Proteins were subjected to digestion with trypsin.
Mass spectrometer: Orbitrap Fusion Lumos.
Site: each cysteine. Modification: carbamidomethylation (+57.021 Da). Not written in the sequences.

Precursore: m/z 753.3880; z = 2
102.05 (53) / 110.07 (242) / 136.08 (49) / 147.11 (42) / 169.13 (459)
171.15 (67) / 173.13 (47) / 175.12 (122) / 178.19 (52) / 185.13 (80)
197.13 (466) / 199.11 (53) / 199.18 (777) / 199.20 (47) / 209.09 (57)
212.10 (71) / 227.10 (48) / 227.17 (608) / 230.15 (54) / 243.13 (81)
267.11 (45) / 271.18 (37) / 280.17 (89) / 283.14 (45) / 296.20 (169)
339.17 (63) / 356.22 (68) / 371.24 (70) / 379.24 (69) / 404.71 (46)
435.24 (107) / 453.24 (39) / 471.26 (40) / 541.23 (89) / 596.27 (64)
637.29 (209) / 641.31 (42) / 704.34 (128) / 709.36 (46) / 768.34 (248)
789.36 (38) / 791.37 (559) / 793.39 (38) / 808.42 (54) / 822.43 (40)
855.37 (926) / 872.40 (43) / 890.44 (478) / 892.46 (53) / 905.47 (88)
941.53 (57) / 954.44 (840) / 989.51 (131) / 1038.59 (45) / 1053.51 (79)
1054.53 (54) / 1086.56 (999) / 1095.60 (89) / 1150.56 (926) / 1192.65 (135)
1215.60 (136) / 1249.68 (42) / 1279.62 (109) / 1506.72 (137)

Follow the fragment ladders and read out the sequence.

The precursor m/z of 753.3880 at charge 2+ translates to a neutral mass of 1504.761 Da.

y series, read from the C-terminus, starting from water plus a proton (19.018):
y1 175.12: +156.10 = R
y3 435.24: +260.12 = a gap, perhaps L/I + M(+15.99), or P + Y
y5 637.29: +202.05 = a gap, perhaps D + S
y6 768.34: +131.05 = M
y7 855.37: +87.03 = S
y8 954.44: +99.07 = V
y9 1053.51: +99.07 = V
y10 1150.56: +97.05 = P
Beyond the last y ion, up to the whole peptide (MH+): 355.21 = a gap of unknown composition

b series, read from the N-terminus, starting from a proton (1.007):
b2 227.17: +226.16 = a mass that would fit L/I + L/I
b3 356.22: +129.05 = E

So far the sequence reads <226.16>EPVVSM<202.05><260.12>R, with masses in place of the unread parts.

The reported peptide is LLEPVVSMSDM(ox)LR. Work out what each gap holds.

226.16: LL, 226.168 by calculation
202.05: SD, 202.059 by calculation
260.12: M(ox)L, 260.119 by calculation
Whole peptide: calculated 1504.763 Da, measured 1504.761.

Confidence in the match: 99%
What each peak is:
102.05  immonium E
169.13  internal PV-28
175.12  y1
197.13  internal PV
199.11  internal EP-28
199.18  a2
209.09  internal EP-18
227.10  internal EP
227.17  b2
243.13  internal LE
271.18  y2-17
296.20  internal PVV
356.22  b3
371.24  y3-64
435.24  y3
637.29  y5
704.34  y6-64
768.34  y6
791.37  y7-64
855.37  y7
890.44  y8-64
954.44  y8
989.51  y9-64
1053.51  y9
1086.56  y10-64
1150.56  y10
1215.60  y11-64